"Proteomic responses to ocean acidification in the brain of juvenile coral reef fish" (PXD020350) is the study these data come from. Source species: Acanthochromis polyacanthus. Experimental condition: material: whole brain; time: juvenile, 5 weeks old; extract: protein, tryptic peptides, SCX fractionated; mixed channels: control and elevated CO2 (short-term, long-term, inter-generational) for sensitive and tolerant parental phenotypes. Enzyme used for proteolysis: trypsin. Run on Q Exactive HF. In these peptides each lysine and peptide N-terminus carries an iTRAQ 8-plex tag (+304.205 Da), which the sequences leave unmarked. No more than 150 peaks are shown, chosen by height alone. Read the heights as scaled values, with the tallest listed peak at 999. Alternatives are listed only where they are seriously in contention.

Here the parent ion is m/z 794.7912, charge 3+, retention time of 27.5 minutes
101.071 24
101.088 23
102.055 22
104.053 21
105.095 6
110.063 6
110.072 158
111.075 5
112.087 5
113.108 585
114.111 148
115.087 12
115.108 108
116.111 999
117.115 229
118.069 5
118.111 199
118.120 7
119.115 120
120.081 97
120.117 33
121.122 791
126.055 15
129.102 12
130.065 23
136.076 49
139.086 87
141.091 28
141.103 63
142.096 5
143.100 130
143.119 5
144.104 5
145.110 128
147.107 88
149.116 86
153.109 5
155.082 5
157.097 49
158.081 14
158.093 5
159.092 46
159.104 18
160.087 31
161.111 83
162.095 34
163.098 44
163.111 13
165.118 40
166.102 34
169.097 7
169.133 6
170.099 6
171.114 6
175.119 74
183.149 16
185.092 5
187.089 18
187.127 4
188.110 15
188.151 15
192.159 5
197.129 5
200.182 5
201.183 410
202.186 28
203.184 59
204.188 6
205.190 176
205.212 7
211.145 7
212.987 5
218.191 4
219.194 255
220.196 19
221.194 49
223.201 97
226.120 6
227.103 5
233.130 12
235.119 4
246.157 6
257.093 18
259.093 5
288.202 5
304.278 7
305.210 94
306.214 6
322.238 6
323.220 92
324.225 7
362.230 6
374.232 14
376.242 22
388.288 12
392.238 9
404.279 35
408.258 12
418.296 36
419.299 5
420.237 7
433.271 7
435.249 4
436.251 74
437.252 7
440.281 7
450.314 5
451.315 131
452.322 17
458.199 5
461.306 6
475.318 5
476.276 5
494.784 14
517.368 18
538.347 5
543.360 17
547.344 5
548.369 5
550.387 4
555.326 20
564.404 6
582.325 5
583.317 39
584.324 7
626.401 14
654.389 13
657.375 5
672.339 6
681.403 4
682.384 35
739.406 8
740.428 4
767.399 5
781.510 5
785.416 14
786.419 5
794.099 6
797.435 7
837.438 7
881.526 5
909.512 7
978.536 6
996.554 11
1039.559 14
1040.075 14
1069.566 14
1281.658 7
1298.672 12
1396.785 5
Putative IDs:
- MFVGGLSWDTTKK (fairly high, 90%)
Formula: C88[13C]21H176N25[15N]3O28S
Calculated monoisotopic mass: 2381.3545 Da
Error: -1.2 ppm
Intensity explained: 53%
Bond coverage: 7 of 12
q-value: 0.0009
Peaks accounted for:
| m/z | ion |
|---|---|
| 451.32 | y1 +K |
| 543.36 | y4^2+ +TTK |
| 436.25 | b1 +M |
| 583.32 | b2 +F |
| 682.38 | b3 +V |
| 739.41 | b4 +G |
| 909.51 | b6 +GL |
| 978.54 | b7-18 |
| 408.26 | a1 |
| 555.33 | a2 |
| 654.39 | a3 |
| 104.05 | immonium M |
| 159.09 | immonium W |
| 305.21 | cleaved tag |
| 113.11 | reporter ion |
| 114.11 | reporter ion |
| 115.11 | reporter ion |
| 116.11 | reporter ion |
| 117.12 | reporter ion |
| 118.11 | reporter ion |
| 118.12 | reporter ion |
| 119.12 | reporter ion |
| 120.12 | reporter ion |
| 121.12 | reporter ion |
| 306.21 | cleaved tag iso1 |
| 437.25 | b1 iso1 |
| 452.32 | y1 iso1 |
| 584.32 | b2 iso1 |